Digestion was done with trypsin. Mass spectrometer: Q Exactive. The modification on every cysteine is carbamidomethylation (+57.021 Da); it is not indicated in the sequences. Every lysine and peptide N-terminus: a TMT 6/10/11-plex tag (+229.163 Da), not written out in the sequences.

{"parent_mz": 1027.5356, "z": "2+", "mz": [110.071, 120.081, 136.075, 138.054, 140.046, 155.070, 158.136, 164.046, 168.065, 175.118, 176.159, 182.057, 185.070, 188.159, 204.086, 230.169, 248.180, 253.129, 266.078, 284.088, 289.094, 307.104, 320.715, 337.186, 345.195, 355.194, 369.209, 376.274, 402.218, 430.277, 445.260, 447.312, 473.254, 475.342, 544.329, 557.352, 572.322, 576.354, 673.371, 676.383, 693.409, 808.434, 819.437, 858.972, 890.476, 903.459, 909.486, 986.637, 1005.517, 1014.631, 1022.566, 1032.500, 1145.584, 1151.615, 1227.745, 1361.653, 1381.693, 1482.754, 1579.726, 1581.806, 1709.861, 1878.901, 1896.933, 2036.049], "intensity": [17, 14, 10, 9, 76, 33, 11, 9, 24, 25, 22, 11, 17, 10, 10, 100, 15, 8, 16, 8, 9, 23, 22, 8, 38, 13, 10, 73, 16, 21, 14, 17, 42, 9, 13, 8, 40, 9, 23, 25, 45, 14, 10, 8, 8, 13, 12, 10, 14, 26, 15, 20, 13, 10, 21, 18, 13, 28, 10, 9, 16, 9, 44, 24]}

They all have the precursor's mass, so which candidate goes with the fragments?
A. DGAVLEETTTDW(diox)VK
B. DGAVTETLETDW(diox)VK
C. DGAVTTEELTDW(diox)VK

Result: C, DGAVTTEELTDW(diox)VK.

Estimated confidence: 0.90
Peak assignments: y1+ +K = 376.274, y2+ +V = 475.342, y3+ +W(diox) = 693.409, y4+ +D = 808.434, y5+ +T = 909.486, y6+ +L = 1022.566, y7+ +E = 1151.615, y9+ +TE = 1381.693, y10+ +T = 1482.754, y11+ +V = 1581.806, y13+ +GA = 1709.861, b1+ +D = 345.195, b2+ +G = 402.218, b3+ +A = 473.254, b4+ +V = 572.322, b5+ +T = 673.371, b7+ +TE = 903.459, b8+ +E = 1032.500, b9+ +L = 1145.584, b11+ +TD = 1361.653, b12+ +W(diox) = 1579.726, y3-NH3+ = 676.383, a3+ = 445.260, a4+ = 544.329, tag ion = 230.169